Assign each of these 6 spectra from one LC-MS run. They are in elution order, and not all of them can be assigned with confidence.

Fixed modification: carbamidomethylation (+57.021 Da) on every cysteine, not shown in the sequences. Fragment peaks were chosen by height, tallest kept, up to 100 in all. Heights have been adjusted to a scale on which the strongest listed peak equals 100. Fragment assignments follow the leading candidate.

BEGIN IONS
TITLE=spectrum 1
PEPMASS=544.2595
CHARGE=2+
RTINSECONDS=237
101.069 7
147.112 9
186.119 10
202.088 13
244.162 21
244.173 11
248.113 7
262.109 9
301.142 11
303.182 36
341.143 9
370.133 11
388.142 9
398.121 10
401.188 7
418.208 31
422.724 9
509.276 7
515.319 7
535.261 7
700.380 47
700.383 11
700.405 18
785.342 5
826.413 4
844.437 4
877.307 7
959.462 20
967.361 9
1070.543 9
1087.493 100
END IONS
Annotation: 303.182: y3 +GAR; 418.208: y4 +D; 700.380: y7 +PGK; 844.437: y9 +GS; 422.724: y9 2+; 959.462: y10 +D; 388.142: b5; 785.342: b9; 401.188: y4-NH3; 826.413: y9-H2O; 370.133: b5-H2O; 101.069: a2; 535.261: parent-H2O 2+
Interpretation: GADGSPGKDGAR (prob. 90%)
Precursor error: -0.9 ppm | Share of listed intensity explained: 42% | Backbone bonds with an ion: 5 of 11

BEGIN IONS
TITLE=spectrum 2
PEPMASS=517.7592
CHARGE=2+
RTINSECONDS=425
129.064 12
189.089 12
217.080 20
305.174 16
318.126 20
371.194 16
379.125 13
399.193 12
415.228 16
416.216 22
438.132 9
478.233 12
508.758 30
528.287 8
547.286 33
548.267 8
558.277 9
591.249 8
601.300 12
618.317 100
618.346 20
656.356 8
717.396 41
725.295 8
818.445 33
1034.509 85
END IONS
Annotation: 547.286: y5; 618.317: y6 +A; 717.396: y7 +V; 818.445: y8 +T; 217.080: b2 +TD; 318.126: b3 +T; 415.228: y4-H2O; 416.216: y4-NH3; 601.300: y6-NH3; 399.193: b4-H2O; 189.089: a2; 508.758: parent-H2O 2+; 1034.509: parent
Interpretation: TDTVANQGTK (prob. 90%)
Precursor error: -0.2 ppm | Share of listed intensity explained: 74% | Backbone bonds with an ion: 4 of 9

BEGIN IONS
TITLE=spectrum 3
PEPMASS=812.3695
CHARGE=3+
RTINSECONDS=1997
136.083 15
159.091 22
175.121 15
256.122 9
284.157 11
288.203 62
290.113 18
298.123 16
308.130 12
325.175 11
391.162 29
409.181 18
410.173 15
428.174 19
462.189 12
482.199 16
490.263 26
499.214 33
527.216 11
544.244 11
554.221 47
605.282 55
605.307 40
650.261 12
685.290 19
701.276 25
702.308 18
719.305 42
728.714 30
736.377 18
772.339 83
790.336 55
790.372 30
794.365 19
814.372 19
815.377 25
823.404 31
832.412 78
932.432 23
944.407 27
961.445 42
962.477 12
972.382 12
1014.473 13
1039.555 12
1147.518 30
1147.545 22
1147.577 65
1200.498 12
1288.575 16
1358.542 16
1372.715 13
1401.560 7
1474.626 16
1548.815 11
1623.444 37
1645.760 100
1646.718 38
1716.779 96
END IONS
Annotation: 175.121: y1 +R; 288.203: y2 +I; 490.263: y4 +SD; 605.282: y5 +D; 832.412: y7 +NL; 961.445: y8 +E; 1147.545: y9 +W; 1645.760: y14; 1716.779: y15 +A; 932.432: y16 2+ +F; 719.305: b6; 790.336: b7 +A; 1474.626: b13; 815.377: y7-NH3; 814.372: y14-H2O 2+; 290.113: b3-H2O; 391.162: b4-H2O; 554.221: b5-H2O; 772.339: b7-H2O; 1200.498: b11-NH3; 499.214: int PSNEA; 685.290: int PSNEAW; 159.091: W immonium
Interpretation: GSYTYFAPSNEAWENLDSDIR (prob. 99%)
Precursor error: +6.3 ppm | Share of listed intensity explained: 57% | Backbone bonds with an ion: 10 of 20

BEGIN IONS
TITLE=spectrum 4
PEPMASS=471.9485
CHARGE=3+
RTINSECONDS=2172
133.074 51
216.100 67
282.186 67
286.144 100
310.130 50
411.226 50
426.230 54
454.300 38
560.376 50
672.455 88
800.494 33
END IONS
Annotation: 672.455: y6; 286.144: b3 +IGD
Interpretation: IGDLQSQIVSLLK (prob. 60%)

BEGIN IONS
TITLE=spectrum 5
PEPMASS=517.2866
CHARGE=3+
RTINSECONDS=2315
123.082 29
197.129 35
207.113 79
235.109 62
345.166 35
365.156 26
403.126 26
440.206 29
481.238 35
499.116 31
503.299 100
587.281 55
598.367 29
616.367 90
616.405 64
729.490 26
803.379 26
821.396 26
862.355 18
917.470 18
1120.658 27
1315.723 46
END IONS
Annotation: 503.299: y4; 616.367: y5 +L; 1315.723: y11; 235.109: b2 +SF; 821.396: b7; 598.367: y5-H2O; 803.379: b7-H2O; 207.113: a2; 197.129: int PV
Interpretation: SFPVQDFLLSQLR (prob. 90%)
Precursor error: +5.1 ppm | Share of listed intensity explained: 54% | Backbone bonds with an ion: 4 of 12

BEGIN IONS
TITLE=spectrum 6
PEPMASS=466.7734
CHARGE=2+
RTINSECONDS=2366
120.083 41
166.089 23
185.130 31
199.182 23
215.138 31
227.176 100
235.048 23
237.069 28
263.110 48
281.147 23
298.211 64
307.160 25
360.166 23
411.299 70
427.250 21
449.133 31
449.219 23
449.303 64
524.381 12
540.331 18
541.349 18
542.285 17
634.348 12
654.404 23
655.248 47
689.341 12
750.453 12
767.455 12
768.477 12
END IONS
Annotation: 166.089: y1 +F; 227.176: b2 +IL; 298.211: b3 +A; 411.299: b4 +L; 524.381: b5 +L; 767.455: b7 +EN; 689.341: y6-NH3; 750.453: b7-NH3; 199.182: a2; 185.130: int LA; 120.083: F immonium
Interpretation: ILALLENF (prob. 99%)
Precursor error: -6.0 ppm | Share of listed intensity explained: 45% | Backbone bonds with an ion: 5 of 7

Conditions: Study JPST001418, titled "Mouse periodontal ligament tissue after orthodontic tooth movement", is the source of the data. The sample was sourced from Mus musculus. Conditions of this sample: strain: C57BL/6J; material: periodontal ligament, distal side (tension); treatment: orthodontic tooth movement (Ni-Ti coil spring, 25 gf); time: 14 days. Protease used: trypsin. The data come from TripleTOF 5600.